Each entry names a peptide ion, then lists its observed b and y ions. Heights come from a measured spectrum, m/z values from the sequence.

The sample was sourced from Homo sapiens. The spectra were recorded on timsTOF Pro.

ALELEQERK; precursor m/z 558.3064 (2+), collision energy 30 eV
303.2139/0.234 = y2
314.1711/0.213 = b3
427.2551/0.260 = b4
432.2565/0.159 = y3
560.3151/0.364 = y4
689.3577/1.000 = y5
802.4418/0.372 = y6
931.4843/0.494 = y7
969.5000/0.088 = b8

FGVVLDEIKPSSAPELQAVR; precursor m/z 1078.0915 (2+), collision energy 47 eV
274.1874/0.507 = y2
304.1656/0.384 = b3
345.2245/0.275 = y3
403.2340/0.152 = b4
473.2831/0.384 = y4
516.3181/0.275 = b5
586.3671/1.000 = y5
631.3450/0.203 = b6
760.3876/0.406 = b7
812.4625/0.319 = y7
873.4716/0.072 = b8
883.4996/0.188 = y8
1001.5666/0.377 = b9
1098.6194/0.370 = b10
1154.6165/0.942 = y11
1282.7114/0.435 = y12
1639.8650/0.341 = y15

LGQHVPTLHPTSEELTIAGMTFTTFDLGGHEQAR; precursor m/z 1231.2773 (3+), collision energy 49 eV
436.2303/0.121 = b4
503.2572/0.125 = y4
535.2987/0.206 = b5
640.3162/0.198 = y5
697.3376/0.165 = y6
754.3591/0.266 = y7
790.3786/0.165 = y14²⁺
820.4255/0.109 = b15²⁺
846.4832/0.129 = b8
867.4431/0.109 = y8
884.4096/0.194 = y16²⁺
919.9282/0.121 = y17²⁺
927.4915/0.173 = b17²⁺
963.0100/0.214 = b18²⁺
976.4702/0.238 = y18²⁺
982.4701/0.040 = y9
983.5421/0.089 = b9
991.5208/0.181 = b19²⁺
1057.0410/0.169 = b20²⁺
1107.5648/0.089 = b21²⁺
1129.5385/0.044 = y10
1181.0990/0.190 = b22²⁺
1230.5862/0.048 = y11
1231.6228/1.000 = b23²⁺
1331.6339/0.101 = y12
1355.6809/0.234 = b25²⁺
1579.2666/0.040 = y29²⁺

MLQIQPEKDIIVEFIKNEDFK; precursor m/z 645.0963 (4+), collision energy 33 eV
245.1318/0.638 = b2
294.1812/0.647 = y2
373.1904/0.724 = b3
409.2082/0.105 = y3
520.7742/0.267 = y8²⁺
538.2507/0.314 = y4
542.2788/0.619 = b9²⁺
585.2955/0.286 = y9²⁺
614.3331/0.409 = b5
634.8297/0.219 = y10²⁺
652.2937/0.514 = y5
655.3629/1.000 = b11²⁺
711.3858/0.095 = b6
780.3887/0.524 = y6
805.4272/0.333 = y13²⁺
840.4284/0.209 = b7
869.4747/0.314 = y14²⁺
893.4727/0.438 = y7
982.5224/0.495 = y16²⁺
1040.5411/0.581 = y8
1046.5516/0.209 = y17²⁺
1083.5503/0.762 = b9
1103.0938/0.419 = y18²⁺
1196.6344/0.105 = b10
1268.6521/0.209 = y10

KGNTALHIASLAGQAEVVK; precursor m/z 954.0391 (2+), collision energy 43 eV
345.2496/0.980 = y3
474.2922/0.880 = y4
545.3293/0.220 = y5
585.3355/1.000 = b6
673.3879/0.500 = y6
722.3944/0.420 = b7
730.4094/0.680 = y7
801.4465/0.940 = y8
835.4785/0.640 = b8
906.5156/0.200 = b9
914.5306/0.540 = y9
1072.5997/0.520 = y11
1106.6317/0.520 = b11
1185.6837/0.760 = y12

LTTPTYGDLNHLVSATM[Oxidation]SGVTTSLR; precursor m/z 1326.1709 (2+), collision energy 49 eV
677.3505/0.177 = b6
1076.5259/0.150 = b10
1139.5725/0.053 = y11
1213.5848/0.412 = b11
1226.6045/0.159 = y12
1325.6730/0.044 = y13
1326.6688/1.000 = b12

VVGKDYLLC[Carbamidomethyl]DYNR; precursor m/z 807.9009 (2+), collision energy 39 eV
384.2605/0.771 = b4
452.2252/0.554 = y3
499.2875/0.338 = b5
567.2521/0.892 = y4
662.3508/0.446 = b6
727.2828/0.541 = y5
775.4349/0.365 = b7
840.3669/1.000 = y6
888.5189/0.365 = b8
953.4509/0.824 = y7
1116.5143/0.541 = y8
1231.5413/0.365 = y9

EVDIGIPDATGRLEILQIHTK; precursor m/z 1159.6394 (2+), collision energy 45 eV
344.1452/0.719 = b3
385.2194/0.193 = y3
498.3035/0.982 = y4
514.2507/0.438 = b5
626.3621/0.526 = y5
627.3348/0.562 = b6
739.4461/1.000 = y6
852.5302/0.807 = y7
1691.9438/0.228 = y15

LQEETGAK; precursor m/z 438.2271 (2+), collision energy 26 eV
218.1499/0.404 = y2
242.1499/0.271 = b2
275.1714/0.365 = y3
376.2191/0.172 = y4
505.2617/0.296 = y5
634.3043/1.000 = y6
729.3414/0.222 = b7
762.3629/0.379 = y7

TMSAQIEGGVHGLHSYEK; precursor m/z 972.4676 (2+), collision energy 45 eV
233.0954/0.686 = b2
320.1275/0.900 = b3
391.1646/0.143 = b4
439.2187/0.157 = y3
519.2231/0.529 = b5
526.2507/0.686 = y4
632.3073/0.329 = b6
663.3097/0.743 = y5
761.3498/0.157 = b7
776.3937/0.657 = y6
833.4152/0.357 = y7
875.3928/0.686 = b9
970.4741/1.000 = y8
974.4612/0.471 = b10
1111.5200/0.714 = b11
1126.5640/0.643 = y10
1183.5854/0.643 = y11
1312.6281/0.471 = y12
1418.6846/0.343 = b14
1425.7122/0.628 = y13
1505.7166/0.171 = b15

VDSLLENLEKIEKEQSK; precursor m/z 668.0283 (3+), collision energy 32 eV
215.1026/0.854 = b2
302.1347/0.675 = b3
491.2460/0.260 = y4
559.8062/0.179 = y9²⁺
619.3409/0.423 = y5
657.3454/0.179 = b6
673.3698/0.496 = y11²⁺
737.8910/0.521 = y12²⁺
748.3835/0.219 = y6
794.4330/0.423 = y13²⁺
820.9407/0.203 = b14²⁺
850.9751/0.276 = y14²⁺
894.4911/0.675 = y15²⁺
952.0046/1.000 = y16²⁺
1118.6052/0.268 = y9

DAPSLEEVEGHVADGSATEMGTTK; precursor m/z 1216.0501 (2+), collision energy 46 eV
406.2296/1.000 = y4
537.2701/0.587 = y5
838.3975/0.492 = y8
982.4510/0.333 = y10
1164.5167/0.206 = b11

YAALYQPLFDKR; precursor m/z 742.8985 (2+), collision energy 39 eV
303.2139/0.271 = y2
306.1448/0.729 = b3
418.2408/0.383 = y3
419.2289/0.365 = b4
775.4461/1.000 = y6
903.5047/0.224 = y7
1066.5680/0.252 = y8
1179.6521/0.093 = y9

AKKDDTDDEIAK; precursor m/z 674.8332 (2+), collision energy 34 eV
218.1499/0.816 = y2
328.2343/0.390 = b3
331.2340/0.177 = y3
443.2613/0.456 = b4
460.2766/0.610 = y4
558.2882/0.890 = b5
575.3035/0.169 = y5
659.3359/0.323 = b6
690.3304/0.184 = y6
774.3629/0.588 = b7
791.3781/0.515 = y7
889.3898/0.154 = b8
906.4051/0.088 = y8
1018.4324/0.088 = b9
1021.4320/1.000 = y9
1131.5165/0.177 = b10
1149.5270/0.397 = y10
1202.5536/0.081 = b11
1277.6219/0.162 = y11